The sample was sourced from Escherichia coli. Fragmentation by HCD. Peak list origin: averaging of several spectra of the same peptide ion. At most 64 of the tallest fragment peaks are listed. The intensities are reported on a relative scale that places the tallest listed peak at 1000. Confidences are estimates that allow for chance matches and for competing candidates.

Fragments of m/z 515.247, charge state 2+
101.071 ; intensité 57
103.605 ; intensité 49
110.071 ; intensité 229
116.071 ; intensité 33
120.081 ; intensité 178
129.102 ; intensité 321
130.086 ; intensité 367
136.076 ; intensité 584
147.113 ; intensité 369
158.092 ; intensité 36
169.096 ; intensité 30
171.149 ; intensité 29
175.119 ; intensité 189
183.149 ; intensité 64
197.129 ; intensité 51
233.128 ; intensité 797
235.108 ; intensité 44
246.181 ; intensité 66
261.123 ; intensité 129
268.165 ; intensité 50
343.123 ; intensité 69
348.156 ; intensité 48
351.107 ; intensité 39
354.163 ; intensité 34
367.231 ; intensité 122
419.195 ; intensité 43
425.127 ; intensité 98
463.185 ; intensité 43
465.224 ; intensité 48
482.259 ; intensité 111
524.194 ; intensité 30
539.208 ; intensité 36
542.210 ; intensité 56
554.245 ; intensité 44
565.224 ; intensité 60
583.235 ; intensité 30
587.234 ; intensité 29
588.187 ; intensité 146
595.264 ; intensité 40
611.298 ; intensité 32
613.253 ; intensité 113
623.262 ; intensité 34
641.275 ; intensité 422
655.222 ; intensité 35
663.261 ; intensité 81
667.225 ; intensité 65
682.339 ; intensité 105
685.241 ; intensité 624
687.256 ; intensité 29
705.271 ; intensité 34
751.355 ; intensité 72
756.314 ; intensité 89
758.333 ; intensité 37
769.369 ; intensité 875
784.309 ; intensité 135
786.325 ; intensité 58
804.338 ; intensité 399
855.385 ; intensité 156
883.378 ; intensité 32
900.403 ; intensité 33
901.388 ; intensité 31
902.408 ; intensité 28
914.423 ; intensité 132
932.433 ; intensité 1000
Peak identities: y1-H2O at 129.102, y1-NH3 at 130.086, imm(Y) at 136.076, y1 at 147.113, a2 at 233.128, y2 at 246.181, b2 at 261.123, b3 at 348.156, b4 at 419.195, int SAED[+21.9819] at 425.127, y4 at 482.259, y5 at 611.298, b6-H2O at 667.225, y6 at 682.339, b6 at 685.241, y7-H2O at 751.355, a7 at 756.314, y7 at 769.369, b7 at 784.309, a8 at 855.385, b8 at 883.378, y8-H2O at 914.423, y8 at 932.433
Possible sequences:
1. PYSAEDVVK plus a sodium ion in place of a proton (+21.982 Da), site not determined (0.99)